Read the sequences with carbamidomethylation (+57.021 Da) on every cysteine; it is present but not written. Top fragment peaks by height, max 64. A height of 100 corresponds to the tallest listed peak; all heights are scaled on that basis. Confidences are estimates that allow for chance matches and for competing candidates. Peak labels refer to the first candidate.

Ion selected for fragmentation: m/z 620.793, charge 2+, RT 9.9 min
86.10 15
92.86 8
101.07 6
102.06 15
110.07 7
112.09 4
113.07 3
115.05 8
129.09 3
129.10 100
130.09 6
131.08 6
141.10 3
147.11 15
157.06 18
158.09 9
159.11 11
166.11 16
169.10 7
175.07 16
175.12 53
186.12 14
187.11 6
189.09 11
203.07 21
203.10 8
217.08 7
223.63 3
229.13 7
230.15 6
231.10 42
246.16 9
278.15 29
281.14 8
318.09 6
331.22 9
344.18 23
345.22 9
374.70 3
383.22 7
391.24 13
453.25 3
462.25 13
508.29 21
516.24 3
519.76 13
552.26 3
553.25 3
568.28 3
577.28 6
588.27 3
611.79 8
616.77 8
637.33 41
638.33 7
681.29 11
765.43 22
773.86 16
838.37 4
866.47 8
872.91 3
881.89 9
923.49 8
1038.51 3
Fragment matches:
102.06  immonium E
112.09  immonium R-NH3
158.09  y1-NH3+
175.07  a2+
175.12  y1+
203.07  b2+
229.13  y2-NH3+
246.16  y2+
318.09  b3+
345.22  y3+
374.70  y6-NH3++
383.22  y6++
453.25  y8-H2O++
462.25  y8++
508.29  y4+
519.76  y9++
568.28  y10-H2O++
577.28  y10++
611.79  parent-H2O++
637.33  y5+
765.43  y6+
866.47  y7+
923.49  y8+
1038.51  y9+
First choice: SDDGTKEYVAR, 0.99
Elemental formula: C51H81N15O21
Share of listed intensity explained: 39%
Bonds covered: 10 of 10
Order not shown by the fragments: none

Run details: Microbial communities from a methane-fed bioreactor using selenate as the electron acceptor were studied to link community members to methane oxidation and selenate reduction. Metagenomes from biological replicates served as the protein database for metaproteomic detection of expressed proteins. Sample details: organism: bioreactor microbial community (Methylocystis, Pseudoxanthomonas, Meiothermus); treatment: methane with selenate as electron acceptor. Protease: trypsin. Fragmentation by HCD; spectra measured on Q Exactive Plus.